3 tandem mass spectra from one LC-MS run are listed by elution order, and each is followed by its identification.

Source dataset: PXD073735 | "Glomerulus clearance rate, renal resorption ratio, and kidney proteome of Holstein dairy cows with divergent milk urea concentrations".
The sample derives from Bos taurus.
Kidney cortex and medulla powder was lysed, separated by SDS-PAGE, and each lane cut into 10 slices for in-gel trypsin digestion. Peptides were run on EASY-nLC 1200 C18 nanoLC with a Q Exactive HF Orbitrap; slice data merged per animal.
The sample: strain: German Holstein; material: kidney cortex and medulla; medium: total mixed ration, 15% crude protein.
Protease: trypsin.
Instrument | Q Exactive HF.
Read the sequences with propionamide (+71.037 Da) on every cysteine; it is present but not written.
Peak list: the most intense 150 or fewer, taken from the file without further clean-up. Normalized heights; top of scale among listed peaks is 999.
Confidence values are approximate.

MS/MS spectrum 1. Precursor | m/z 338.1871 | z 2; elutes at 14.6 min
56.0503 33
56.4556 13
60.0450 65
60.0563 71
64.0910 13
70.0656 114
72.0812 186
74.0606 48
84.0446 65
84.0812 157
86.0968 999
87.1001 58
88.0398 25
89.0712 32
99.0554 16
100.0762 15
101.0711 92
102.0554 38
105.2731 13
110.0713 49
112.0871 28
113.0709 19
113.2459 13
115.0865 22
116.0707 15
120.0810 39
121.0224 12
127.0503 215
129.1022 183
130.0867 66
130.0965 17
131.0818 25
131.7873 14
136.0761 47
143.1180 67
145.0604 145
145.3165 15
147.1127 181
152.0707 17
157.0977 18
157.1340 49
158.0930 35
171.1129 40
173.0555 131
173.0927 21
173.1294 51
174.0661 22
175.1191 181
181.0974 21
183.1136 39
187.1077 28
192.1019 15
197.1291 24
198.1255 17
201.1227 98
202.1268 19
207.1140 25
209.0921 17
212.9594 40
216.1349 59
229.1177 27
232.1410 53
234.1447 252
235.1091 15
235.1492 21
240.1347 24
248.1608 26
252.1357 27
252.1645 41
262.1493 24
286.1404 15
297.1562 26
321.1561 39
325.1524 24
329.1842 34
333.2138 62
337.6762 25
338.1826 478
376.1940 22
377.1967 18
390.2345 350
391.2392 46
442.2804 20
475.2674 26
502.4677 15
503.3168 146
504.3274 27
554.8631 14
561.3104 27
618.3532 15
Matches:
1. GDLGVSK (0.99)
Chemical formula: C28H50N8O11
Explained intensity: 58%
Bond coverage: 6 of 6
From protein: Amine oxidase (AOC1, Q3MHQ1)
Protein's organism: Bos taurus
Stretches of unproven order: none
Explained peaks: y1 = 147.1127, y2 = 234.1447, y3 = 333.2138, y4 = 390.2345, y5 = 503.3168, y5(2+) = 252.1645, y6 = 618.3532, b2 = 173.0555, b3 = 286.1404, y1-H2O = 129.1022, y1-NH3 = 130.0867, y2-H2O = 216.1349, y4-NH3(2+) = 187.1077, b4-H2O = 325.1524, a2 = 145.0604, p-H2O(2+) = 329.1842, internal LG-CO = 143.1180, internal GV = 157.0977, internal LG = 171.1129, internal DL-CO = 201.1227, internal DL = 229.1177, immonium S = 60.0450, immonium V = 72.0812, immonium K-NH3 = 84.0812, immonium L/I = 86.0968, immonium D = 88.0398, immonium L/I iso1 = 87.1001, internal DL-CO iso1 = 202.1268, y2 iso1 = 235.1492, y4 iso1 = 391.2392

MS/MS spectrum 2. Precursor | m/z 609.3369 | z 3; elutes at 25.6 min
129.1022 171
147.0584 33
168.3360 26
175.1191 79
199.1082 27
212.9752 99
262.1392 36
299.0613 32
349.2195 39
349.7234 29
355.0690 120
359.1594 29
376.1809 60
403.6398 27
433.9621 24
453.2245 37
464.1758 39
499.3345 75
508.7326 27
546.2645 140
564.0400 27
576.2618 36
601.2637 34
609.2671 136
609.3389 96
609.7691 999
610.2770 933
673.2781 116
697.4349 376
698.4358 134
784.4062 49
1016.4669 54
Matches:
1. IKQQDQTCIPTPVKR (0.90)
Chemical formula: C78H136N24O24S
Explained intensity: 21%
Bond coverage: 3 of 14
From protein: Dihydropyrimidinase (DPYS, E1BFN6)
Protein's organism: Bos taurus
Stretches of unproven order: I1-I9, P10-T11, P12-K14
Explained peaks: y1 = 175.1191, y4 = 499.3345, y6 = 697.4349, y6(2+) = 349.2195, y13-NH3(2+) = 784.4062, p(3+) = 609.3389, y6(2+) iso1 = 349.7234, y6 iso1 = 698.4358

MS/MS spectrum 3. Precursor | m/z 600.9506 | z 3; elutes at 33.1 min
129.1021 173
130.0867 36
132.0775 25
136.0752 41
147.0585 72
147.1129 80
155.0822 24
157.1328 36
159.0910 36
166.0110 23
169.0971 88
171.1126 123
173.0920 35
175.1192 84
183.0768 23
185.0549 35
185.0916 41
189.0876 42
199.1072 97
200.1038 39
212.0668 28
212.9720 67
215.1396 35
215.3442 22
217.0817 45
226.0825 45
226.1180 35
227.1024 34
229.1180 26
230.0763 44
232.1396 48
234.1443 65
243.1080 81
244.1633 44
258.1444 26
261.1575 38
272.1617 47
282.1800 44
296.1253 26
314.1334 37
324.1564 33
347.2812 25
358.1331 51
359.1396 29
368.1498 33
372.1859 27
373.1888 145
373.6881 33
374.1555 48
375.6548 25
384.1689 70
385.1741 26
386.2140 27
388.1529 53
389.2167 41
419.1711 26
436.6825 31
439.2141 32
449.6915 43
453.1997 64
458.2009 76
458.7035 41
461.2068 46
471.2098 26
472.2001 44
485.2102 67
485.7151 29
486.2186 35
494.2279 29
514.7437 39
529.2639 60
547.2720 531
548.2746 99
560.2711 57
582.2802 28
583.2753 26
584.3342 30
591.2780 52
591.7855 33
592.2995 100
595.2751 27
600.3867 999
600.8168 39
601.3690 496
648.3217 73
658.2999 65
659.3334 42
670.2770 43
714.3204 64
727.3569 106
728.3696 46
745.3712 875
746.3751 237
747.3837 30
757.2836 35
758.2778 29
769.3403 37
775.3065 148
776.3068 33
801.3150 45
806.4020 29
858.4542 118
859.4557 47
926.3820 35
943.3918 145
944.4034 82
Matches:
1. DNKQDCPALPTPSESK (0.99)
Chemical formula: C74H121N21O29S
Explained intensity: 48%
Bond coverage: 9 of 15
From protein: Solute carrier family 13 member 2 (SLC13A2, A0AAA9TIC9)
Protein's organism: Bos taurus
Stretches of unproven order: D1-N2, K3-C6, P12-E14
Explained peaks: y1 = 147.1129, y2 = 234.1443, y5 = 547.2720, y6 = 648.3217, y7 = 745.3712, y7(2+) = 373.1888, y8 = 858.4542, b2 = 230.0763, b6 = 775.3065, b6(2+) = 388.1529, b7(2+) = 436.6825, b8 = 943.3918, b8(2+) = 472.2001, y1-H2O = 129.1021, y1-NH3 = 130.0867, y3-H2O(2+) = 173.0920, y5-H2O = 529.2639, y7-H2O = 727.3569, b2-H2O = 212.0668, b6-H2O = 757.2836, p-NH3(3+) = 595.2751, internal PA = 169.0971, internal PT-CO = 171.1126, internal PS = 185.0916, internal SE-CO = 189.0876, internal PT = 199.1072, internal SE = 217.0817, internal PAL = 282.1800, internal PSE-H2O = 296.1253, internal PSE = 314.1334, internal KQD = 372.1859, y7(2+) iso1 = 373.6881, y5 iso1 = 548.2746, y7 iso1 = 746.3751, y7 iso2 = 747.3837, b6 iso1 = 776.3068, y8 iso1 = 859.4557, b8 iso1 = 944.4034